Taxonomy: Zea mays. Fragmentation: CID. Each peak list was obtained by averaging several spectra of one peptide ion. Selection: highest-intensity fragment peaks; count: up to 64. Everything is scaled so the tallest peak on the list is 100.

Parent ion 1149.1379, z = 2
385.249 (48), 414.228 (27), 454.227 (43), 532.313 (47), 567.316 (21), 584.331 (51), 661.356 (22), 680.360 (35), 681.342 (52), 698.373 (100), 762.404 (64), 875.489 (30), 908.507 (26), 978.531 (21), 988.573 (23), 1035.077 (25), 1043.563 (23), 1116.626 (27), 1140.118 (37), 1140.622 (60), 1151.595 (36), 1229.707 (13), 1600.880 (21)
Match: QTIAGLNPLC(+57.02)IQLLTEFPIR, 99%
Modified residues: carbamidomethylation on C10
Molecular formula: C104H173N27O29S
Order taken from the database: Q1-A4, G5-L6, P8-L9, P18-R20
What each peak is: y3 385.249 | y4 532.313 | y5 661.356 | y6 762.404 | y7 875.489 | y8 988.573 | y9 1116.626 | y10 1229.707 | b4 414.228 | b6 584.331 | b7 698.373 | b9 908.507 | b5-NH3 454.227 | b7-H2O 680.360 | b7-NH3 681.342 | prec-H2O++ 1140.118 | prec-H2O++ M+1 1140.622